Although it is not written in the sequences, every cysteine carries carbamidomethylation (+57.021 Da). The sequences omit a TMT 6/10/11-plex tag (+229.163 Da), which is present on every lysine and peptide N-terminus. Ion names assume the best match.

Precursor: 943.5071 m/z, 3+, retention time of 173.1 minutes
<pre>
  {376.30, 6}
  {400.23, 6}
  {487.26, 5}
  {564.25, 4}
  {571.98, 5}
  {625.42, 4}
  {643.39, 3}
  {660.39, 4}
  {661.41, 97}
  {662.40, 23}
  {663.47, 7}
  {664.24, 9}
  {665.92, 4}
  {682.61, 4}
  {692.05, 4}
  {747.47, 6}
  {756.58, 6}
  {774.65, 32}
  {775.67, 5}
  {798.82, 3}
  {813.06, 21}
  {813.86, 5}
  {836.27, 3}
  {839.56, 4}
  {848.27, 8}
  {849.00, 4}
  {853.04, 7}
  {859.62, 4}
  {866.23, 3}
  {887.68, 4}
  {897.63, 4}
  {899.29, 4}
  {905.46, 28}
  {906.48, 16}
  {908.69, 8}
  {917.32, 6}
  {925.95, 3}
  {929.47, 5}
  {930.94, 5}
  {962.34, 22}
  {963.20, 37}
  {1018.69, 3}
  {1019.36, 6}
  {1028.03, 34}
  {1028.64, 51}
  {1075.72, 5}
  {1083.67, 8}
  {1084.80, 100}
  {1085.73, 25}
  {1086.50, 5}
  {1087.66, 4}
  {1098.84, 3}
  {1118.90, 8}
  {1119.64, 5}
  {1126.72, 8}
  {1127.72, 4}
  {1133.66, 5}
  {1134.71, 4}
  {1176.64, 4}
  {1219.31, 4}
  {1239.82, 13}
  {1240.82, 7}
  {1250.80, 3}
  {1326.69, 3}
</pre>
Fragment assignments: 376.30 = y1, 661.41 = y4, 774.65 = y5, 905.46 = y6, 1018.69 = y7, 1133.66 = y8, 1239.82 = b9, 1326.69 = b10, 813.06 = b13++, 962.34 = b16++, 1028.03 = b17++, 1084.80 = b18++, 887.68 = y6-H2O, 664.24 = b4 or b10++, 662.40 = y4 M+1, 775.67 = y5 M+1, 906.48 = y6 M+1, 1134.71 = y8 M+1, 1240.82 = b9 M+1
ID: LM[Oxidation]SSMLSMLSGQIADIMLPSTK
Conf.: about even
Lower-ranked matches: LMSSM[Oxidation]LSMLSGQIADIMLPSTK - about even
Protein match: E3 ubiquitin-protein ligase HERC2 (PAPYR_6903, A0ABQ8UH86)
Residues: 355-376
Species: Paratrimastix pyriformis
Neutral mass: 2827.499 Da

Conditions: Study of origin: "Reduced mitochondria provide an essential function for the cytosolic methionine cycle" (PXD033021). The biological source of the sample is Paratrimastix pyriformis. The sample: material: cells; tmt channels: differential centrifugation subcellular fractions (LOPIT). The proteins underwent trypsin digestion. Instrument and fragmentation method: Orbitrap Fusion, CID. Low-resolution MS/MS; allow 0.5 m/z on fragment masses.